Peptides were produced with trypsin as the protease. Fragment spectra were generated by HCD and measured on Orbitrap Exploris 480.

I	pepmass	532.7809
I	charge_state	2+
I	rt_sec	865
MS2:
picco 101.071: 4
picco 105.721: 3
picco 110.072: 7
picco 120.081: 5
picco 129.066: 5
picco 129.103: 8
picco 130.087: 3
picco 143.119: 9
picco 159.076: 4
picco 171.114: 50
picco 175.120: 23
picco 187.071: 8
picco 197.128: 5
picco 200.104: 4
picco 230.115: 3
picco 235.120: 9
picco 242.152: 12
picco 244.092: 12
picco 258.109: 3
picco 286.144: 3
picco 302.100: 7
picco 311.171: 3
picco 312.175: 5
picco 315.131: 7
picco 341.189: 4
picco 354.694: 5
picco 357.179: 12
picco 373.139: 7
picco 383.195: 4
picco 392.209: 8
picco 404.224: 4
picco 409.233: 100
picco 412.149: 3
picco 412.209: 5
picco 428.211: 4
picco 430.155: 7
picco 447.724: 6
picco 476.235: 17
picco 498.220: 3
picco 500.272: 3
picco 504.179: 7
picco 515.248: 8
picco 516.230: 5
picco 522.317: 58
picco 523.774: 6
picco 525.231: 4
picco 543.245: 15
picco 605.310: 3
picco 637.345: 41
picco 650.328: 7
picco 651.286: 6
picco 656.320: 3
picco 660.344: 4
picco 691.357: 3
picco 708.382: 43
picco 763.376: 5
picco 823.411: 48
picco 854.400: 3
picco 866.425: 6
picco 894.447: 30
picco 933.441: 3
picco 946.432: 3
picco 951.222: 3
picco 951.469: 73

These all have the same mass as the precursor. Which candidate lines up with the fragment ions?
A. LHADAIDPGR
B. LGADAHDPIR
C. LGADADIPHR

LGADADIPHR (C).

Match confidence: almost certain, 99%
What each peak is:
  101.071 int(GA-CO)
  110.072 Imm-H
  129.066 int(GA)
  143.119 a2
  159.076 int(AD-CO)
  171.114 b2
  175.120 y1
  187.071 int(AD)
  235.120 int(PH)
  242.152 b3
  244.092 int(GAD)
  258.109 int(ADA)
  302.100 int(DAD)
  312.175 y2
  315.131 int(GADA)
  354.694 y6²⁺
  357.179 b4
  373.139 int(ADAD)
  392.209 y3-NH3
  409.233 y3
  412.209 y7²⁺
  428.211 b5
  447.724 y8²⁺
  476.235 y9²⁺
  515.248 a6
  522.317 y4
  523.774 parent-H2O²⁺
  525.231 b6-H2O
  543.245 b6
  637.345 y5
  656.320 b7
  691.357 y6-NH3
  708.382 y6
  823.411 y7
  894.447 y8
  951.469 y9